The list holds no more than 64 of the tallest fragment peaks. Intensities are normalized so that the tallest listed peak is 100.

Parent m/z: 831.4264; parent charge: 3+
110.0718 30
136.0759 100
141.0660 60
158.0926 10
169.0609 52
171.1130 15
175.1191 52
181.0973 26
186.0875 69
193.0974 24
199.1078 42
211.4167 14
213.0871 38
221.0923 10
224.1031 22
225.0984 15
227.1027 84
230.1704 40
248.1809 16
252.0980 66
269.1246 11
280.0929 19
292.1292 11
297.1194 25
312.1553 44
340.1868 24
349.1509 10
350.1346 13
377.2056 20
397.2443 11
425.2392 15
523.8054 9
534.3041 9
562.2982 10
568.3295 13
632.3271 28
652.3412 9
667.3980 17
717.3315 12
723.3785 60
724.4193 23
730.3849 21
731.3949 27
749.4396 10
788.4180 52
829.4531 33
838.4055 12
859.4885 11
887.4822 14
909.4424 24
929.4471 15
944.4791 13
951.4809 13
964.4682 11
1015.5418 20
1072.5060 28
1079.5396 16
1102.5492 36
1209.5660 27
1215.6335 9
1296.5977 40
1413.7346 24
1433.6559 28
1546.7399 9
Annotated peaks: [(136.0759, "Y immonium"), (158.0926, "y1-NH3"), (175.1191, "y1"), (230.1704, "tag ion"), (349.1509, "internal GYQ"), (377.2056, "b1"), (568.3295, "b4-CH4SO"), (632.3271, "b4"), (667.3980, "b5-CH4SO"), (724.4193, "b6-CH4SO"), (730.3849, "y6"), (731.3949, "b5"), (788.4180, "b6"), (829.4531, "y7"), (887.4822, "b7-CH4SO"), (944.4791, "y8"), (951.4809, "b7"), (1015.5418, "b8-CH4SO"), (1079.5396, "b8"), (1102.5492, "y10"), (1215.6335, "y11"), (1413.7346, "y13")]
Peptide call: (tmt)-M(ox)PSAVGYQPTLGTDVGQLQER - confident
Modifications: a TMT 6/10/11-plex tag on the N-terminus and oxidation on M1
Formula: C104[13C]4H175N28[15N]O36S
Theoretical neutral mass: 2491.2580 Da
Bonds covered: 12 of 20
Observed mass: 2491.257 Da

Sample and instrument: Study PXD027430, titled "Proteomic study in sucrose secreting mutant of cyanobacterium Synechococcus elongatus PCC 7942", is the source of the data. Source species: Synechococcus elongatus PCC 7942 = FACHB-805. Protein pellets digested with trypsin in ammonium bicarbonate/trifluoroethanol after TCEP/iodoacetamide; C18 StageTip cleanup; TMT labelling, pooled, SepPak cleanup; nanoLC C18 125 min gradient; Q Exactive HF-X, top-10 HCD. Digestion: trypsin.